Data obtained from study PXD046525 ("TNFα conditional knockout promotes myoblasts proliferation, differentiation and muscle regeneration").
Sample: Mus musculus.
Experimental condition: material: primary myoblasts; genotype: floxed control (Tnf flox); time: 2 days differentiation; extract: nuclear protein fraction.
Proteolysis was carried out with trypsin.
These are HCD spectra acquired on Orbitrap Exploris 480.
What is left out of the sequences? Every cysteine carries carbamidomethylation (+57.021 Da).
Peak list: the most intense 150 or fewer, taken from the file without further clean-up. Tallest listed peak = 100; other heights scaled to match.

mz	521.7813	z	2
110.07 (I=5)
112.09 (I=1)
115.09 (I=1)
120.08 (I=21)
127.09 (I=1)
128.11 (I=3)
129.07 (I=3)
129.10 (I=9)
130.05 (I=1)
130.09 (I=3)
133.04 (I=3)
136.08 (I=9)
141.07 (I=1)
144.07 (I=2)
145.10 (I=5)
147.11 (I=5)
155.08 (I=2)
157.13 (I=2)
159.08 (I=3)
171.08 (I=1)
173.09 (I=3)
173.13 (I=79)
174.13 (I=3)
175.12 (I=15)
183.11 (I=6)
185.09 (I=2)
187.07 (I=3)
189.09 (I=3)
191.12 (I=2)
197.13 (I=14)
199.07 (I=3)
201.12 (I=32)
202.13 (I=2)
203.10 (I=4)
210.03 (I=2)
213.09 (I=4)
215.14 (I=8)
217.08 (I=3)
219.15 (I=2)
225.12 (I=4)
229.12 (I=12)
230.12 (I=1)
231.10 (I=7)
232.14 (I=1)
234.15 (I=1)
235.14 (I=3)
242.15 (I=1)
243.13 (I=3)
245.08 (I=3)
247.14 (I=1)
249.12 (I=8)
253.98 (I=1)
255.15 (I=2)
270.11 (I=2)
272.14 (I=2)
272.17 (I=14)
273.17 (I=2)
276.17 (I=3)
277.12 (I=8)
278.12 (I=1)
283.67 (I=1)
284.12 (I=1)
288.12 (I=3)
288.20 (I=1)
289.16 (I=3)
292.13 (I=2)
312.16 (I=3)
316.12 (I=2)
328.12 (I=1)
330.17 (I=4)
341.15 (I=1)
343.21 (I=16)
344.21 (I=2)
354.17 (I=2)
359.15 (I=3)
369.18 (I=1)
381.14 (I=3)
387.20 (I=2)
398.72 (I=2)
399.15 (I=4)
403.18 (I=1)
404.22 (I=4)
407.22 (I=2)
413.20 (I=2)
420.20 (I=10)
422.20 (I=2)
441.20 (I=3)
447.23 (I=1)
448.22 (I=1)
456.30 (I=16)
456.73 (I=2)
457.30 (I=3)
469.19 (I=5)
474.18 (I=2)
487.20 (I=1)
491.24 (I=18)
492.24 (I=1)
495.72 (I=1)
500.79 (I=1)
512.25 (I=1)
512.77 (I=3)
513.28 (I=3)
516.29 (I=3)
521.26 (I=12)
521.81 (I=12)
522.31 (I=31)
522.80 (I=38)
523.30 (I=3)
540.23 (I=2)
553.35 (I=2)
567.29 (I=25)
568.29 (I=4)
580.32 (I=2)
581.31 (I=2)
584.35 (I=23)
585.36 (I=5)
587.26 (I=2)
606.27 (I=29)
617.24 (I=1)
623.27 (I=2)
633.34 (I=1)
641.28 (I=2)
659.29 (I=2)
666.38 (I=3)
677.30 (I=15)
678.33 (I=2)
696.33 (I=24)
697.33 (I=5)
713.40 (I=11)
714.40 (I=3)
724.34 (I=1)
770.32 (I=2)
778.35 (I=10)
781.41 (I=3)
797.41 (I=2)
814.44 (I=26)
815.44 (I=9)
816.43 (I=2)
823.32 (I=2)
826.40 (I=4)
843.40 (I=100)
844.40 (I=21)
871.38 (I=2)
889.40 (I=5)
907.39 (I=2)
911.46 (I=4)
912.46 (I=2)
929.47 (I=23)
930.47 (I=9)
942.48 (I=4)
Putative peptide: LDTEQLAPR, probability 0.99
Formula: C44H75N13O16; Theoretical neutral mass: 1041.5455 Da; Mass error: +2.5 ppm; Bond coverage: 8 of 8; Protein's organism: Mus musculus; Neutral mass: 1041.548 Da
Fragment annotation:
y1 175.12
y2 272.17
y3 343.21
y4 456.30
y5 584.35
y6 713.40
y7 814.44
y8 929.47
b2 229.12
b3 330.17
b5 587.26
y2-NH3 255.15
y7-NH3 797.41
y7-H2O^2 398.72
y8-H2O 911.46
b3-H2O 312.16
b4-H2O 441.20
a2 201.12
precursor-H2O^2 512.77
int TEQ 359.15
int DTEQ 474.18
immonium R-NH3 112.09
a2 isotope 202.13
y2 isotope 273.17
y3 isotope 344.21
y4 isotope 457.30
precursor-H2O^2 isotope 513.28
y5 isotope 585.36
y6 isotope 714.40
y7 isotope 815.44
y8-H2O isotope 912.46
y8 isotope 930.47
Probably co-isolated: ELEDATETADAMNR [z=3] - b2 243.13, y2 289.16, y3 420.20, b4 487.20, y4 491.24, y5 606.27, b6 659.29, y6 677.30, y7 778.35, y8 907.39